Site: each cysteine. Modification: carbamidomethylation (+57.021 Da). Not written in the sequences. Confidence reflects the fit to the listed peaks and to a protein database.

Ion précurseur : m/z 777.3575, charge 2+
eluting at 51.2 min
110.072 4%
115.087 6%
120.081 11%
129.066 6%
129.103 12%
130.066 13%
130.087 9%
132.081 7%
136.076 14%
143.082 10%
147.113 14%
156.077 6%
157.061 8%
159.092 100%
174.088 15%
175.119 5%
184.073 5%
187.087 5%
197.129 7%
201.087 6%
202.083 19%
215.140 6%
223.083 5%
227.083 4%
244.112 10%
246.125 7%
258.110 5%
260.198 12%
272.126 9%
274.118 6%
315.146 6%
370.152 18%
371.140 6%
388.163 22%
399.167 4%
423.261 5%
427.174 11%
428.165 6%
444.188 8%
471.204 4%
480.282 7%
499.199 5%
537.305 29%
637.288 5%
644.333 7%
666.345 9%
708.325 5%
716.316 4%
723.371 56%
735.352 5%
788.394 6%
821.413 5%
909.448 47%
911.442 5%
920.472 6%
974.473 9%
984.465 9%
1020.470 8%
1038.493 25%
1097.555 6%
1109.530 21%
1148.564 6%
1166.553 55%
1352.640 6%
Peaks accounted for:
y1	147.113
y2	260.198
y3	423.261
y4	480.282
y5	537.305
y6	666.345
y7	723.371
y8	909.448
y9	1038.493
y10	1109.530
y11	1166.553
y12	1352.640
b2	202.083
b3	388.163
y1-H2O	129.103
y1-NH3	130.087
b2-H2O	184.073
b3-H2O	370.152
b3-NH3	371.140
b4-H2O	427.174
b5-NH3	499.199
a2	174.088
internal-GA	129.066
internal-AE	201.087
internal-SW-CO	246.125
internal-GAE	258.110
internal-SW	274.118
internal-WGA	315.146
internal-WGAE	444.188
imm(Y)	136.076
imm(W)	159.092
Interpretation: NSWGAEWGEGGYIK
Certainty: high
Runners-up: none close
Calculated monoisotopic mass: 1552.6947 Da
Matched intensity: 73%
Bond coverage: 12 of 13
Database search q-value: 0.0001
Order not shown by the fragments: N1-S2
Apparently also in the isolation window: AAEADLYLAM(ox)IDDK, 2+, precursor 777.87. Ions: b2 143.082, b3 272.126, y5 637.288, y6 708.325, y7 821.413, y9 1097.555

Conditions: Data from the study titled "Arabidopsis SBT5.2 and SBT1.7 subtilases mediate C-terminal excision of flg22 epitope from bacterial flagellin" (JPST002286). The study sought Arabidopsis apoplastic proteases that cleave bacterial flagellin at the C-terminus of the flg22 epitope. Proteins secreted into submerged culture medium were separated by native two-dimensional electrophoresis, active gel pieces were found with a fluorescence-quenching substrate and identified by in-gel digestion proteomics. Flagellin digests made with medium from wild-type and subtilase mutant plants were compared, and the leaf apoplast proteome was compared with the submerged culture medium proteome. Conditions of this sample: organism: Arabidopsis thaliana; strain: Columbia; material: submerged culture medium; genotype: wild type; medium: B5 liquid medium with 1% sucrose; extract: Lys-C/trypsin digest. Proteins were proteolysed with trypsin. Fragmentation: HCD; instrument: Q Exactive.